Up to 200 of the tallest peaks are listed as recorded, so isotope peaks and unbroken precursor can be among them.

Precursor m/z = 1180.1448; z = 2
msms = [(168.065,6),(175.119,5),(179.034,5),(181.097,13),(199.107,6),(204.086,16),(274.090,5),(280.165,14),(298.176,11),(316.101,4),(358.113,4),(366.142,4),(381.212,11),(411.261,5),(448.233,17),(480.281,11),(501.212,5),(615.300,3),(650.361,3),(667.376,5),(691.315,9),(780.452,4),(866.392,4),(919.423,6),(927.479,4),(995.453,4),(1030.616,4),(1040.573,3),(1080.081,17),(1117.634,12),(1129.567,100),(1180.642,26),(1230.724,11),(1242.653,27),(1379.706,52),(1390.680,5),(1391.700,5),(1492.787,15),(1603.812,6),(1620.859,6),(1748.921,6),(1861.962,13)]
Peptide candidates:
1. SLPTVLQQIHLPIVEQDIC[+57.0215]R	confident
Modified residues: carbamidomethylation on C19; Backbone bonds with an ion: 13 of 19; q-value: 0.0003; Protein: Prothrombin (LOC106561958, A0A1S3KUC3); Position in protein: 514-533; Species: Salmo salar; Order not shown by the fragments: S1-L2, T4-V5, P12-I13, V14-E15, Q16-D17, I18-C19
Labelled peaks:
1129.567  y9+
1379.706  y11+
1242.653  y10+
1080.081  y18++
448.233  y3+
1492.787  y12+
280.165  b3-H2O+
1861.962  y15+
181.097  int(PT-H2O)
1117.634  b10+
480.281  b5-H2O+
381.212  b4-H2O+
1230.724  b11+
298.176  b3+
691.315  y5+
199.107  int(PT)
1620.859  y13+
1748.921  y14+
919.423  y7+
1603.812  y13-NH3+
667.376  int(PTVLQQ)
175.119  y1+
411.261  int(LPTV)

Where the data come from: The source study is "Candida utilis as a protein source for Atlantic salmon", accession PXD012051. Material from Salmo salar was analysed. Atlantic salmon were fed a fishmeal control diet or diets with soybean meal and/or Candida utilis yeast to study distal intestine responses and plasma proteome changes. Plasma from four fish per diet (fishmeal, soybean meal, soybean meal plus 200 g/kg C. utilis, fishmeal plus 200 g/kg C. utilis) was sampled after 30 days of feeding and analysed by label-free proteomics. Sample conditions: material: blood plasma. Proteolysis was carried out with trypsin. Instrument = Q Exactive.